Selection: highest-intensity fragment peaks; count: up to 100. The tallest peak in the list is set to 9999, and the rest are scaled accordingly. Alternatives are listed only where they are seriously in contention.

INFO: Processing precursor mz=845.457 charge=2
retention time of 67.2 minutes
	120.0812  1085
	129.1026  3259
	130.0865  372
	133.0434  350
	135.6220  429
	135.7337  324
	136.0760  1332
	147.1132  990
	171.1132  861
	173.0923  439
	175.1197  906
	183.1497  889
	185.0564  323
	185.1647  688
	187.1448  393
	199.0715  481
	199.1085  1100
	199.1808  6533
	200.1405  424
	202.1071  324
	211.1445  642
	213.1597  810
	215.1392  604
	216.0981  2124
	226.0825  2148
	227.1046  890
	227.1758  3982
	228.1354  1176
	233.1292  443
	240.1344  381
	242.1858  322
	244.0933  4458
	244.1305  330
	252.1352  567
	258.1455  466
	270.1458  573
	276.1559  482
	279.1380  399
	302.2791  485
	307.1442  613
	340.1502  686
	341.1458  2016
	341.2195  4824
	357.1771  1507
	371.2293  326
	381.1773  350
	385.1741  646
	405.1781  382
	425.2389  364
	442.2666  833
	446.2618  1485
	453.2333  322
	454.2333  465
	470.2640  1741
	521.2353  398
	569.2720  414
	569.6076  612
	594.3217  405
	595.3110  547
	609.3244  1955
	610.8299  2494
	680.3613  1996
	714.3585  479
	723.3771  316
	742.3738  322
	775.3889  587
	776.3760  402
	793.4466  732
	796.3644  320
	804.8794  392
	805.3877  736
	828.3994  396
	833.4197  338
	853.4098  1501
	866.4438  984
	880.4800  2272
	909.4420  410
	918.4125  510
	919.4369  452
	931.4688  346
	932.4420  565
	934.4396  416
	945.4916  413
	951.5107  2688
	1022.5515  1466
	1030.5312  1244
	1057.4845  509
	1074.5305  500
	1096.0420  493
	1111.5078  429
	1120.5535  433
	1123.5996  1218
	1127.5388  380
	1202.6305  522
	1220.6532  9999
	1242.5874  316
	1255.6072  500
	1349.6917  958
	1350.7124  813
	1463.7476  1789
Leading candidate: IINEPTAASLAYGLEK
Est. probability: 0.99
Formula: C76H124N18O25; Calculated monoisotopic mass: 1688.8985 Da; Cleavages seen: 13 of 15; Precursor neutral mass: 1688.899 Da
Annotated peaks:
129.1026 y1-18
130.0865 y1-17
136.0760 Imm-Y
147.1132 y1
171.1132 GL internal
173.0923 TA internal
199.1085 PT internal
199.1808 a2
200.1405 IN-28 internal
216.0981 NE-28 internal
226.0825 NE-18 internal
227.1046 EP internal
227.1758 b2
228.1354 IN internal
244.0933 NE internal
244.1305 TAA internal
252.1352 PTA-18 internal
258.1455 y2-18
270.1458 PTA internal
276.1559 y2
341.1458 NEP internal
341.2195 b3
357.1771 INE internal
371.2293 y3-18
442.2666 a4
446.2618 y4
453.2333 b4-17
454.2333 INEP internal
470.2640 b4
609.3244 y5
610.8299 y12(2+)
680.3613 y6
793.4466 y7
880.4800 y8
951.5107 y9
1022.5515 y10
1123.5996 y11
1220.6532 y12
1349.6917 y13
1463.7476 y14

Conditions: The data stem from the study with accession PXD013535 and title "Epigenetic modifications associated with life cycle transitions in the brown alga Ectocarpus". Sampled organism(s): Ectocarpus siliculosus. Peptides were generated by digestion with trypsin. Run on Q Exactive HF-X, fragmented with HCD.